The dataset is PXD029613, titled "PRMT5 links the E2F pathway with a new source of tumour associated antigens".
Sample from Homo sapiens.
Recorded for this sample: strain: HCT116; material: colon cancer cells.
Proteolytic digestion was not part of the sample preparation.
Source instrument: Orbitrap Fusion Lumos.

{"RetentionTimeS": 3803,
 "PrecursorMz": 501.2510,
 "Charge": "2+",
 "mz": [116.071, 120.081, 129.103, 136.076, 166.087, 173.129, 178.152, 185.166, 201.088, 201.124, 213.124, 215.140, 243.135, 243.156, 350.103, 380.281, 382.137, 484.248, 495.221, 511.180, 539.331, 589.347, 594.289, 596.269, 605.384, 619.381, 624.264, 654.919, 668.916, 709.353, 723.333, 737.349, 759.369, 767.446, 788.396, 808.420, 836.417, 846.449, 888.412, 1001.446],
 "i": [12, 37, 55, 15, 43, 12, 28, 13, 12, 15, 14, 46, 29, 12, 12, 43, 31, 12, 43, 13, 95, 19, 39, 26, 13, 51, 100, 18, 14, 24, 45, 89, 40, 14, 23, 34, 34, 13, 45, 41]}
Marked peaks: 166.087 y1+, 759.369 y6+, 888.412 y7+, 243.135 b2+, 624.264 b5+, 737.349 b6+, 836.417 b7+, 215.140 a2+, 596.269 a5+, 709.353 a6+, 808.420 a7+, 382.137 internal DEH, 495.221 internal DEHL, 511.180 internal EDEH, 120.081 immonium F
Possible identities:
1) LEDEHLVF, probability 99%
Modifications: none; Formula: C46H68N10O15; Monoisotopic mass: 1000.4866 Da; Mass error: +0.9 ppm; Intensity explained: 50%; Backbone bonds with an ion: 5 of 7; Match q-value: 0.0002